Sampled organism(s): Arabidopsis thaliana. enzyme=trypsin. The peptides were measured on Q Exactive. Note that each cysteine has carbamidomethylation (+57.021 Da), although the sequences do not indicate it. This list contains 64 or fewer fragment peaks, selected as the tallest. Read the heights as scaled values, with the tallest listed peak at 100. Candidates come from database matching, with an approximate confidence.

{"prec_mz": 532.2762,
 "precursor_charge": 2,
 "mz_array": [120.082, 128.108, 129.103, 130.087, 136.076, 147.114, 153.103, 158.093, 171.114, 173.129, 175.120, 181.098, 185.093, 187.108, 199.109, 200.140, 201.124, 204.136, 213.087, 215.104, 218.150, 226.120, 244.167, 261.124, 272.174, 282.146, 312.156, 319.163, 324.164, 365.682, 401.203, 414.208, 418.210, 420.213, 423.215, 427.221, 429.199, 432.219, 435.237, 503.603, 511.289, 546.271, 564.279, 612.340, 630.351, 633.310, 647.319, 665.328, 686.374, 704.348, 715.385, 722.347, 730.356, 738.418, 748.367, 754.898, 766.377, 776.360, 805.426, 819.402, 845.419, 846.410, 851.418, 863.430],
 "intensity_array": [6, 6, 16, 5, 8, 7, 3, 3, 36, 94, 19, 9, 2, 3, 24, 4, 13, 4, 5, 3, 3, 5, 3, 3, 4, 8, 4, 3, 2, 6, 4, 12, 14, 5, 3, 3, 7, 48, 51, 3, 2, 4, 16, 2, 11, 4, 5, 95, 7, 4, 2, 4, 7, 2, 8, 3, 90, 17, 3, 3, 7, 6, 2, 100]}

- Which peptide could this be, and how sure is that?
  SIPTTEPYR - 99%

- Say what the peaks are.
  * 863.430 = y7
* 665.328 = y5
* 173.129 = a2
* 766.377 = y6
* 435.237 = y3
* 432.219 = y7++
* 171.114 = int(PT-CO)
* 199.109 = int(PT)
* 175.120 = y1
* 564.279 = y4
* 418.210 = y3-NH3
* 201.124 = b2
* 181.098 = int(PT-H2O)
* 136.076 = immonium Y
* 748.367 = y6-H2O
* 845.419 = y7-H2O
* 429.199 = int(PTTE)
* 846.410 = y7-NH3
* 647.319 = y5-H2O
* 546.271 = y4-H2O
* 158.093 = y1-NH3
* 423.215 = y7-H2O++
* 261.124 = int(PY)
* 324.164 = y5-H2O++

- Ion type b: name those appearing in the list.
  b2.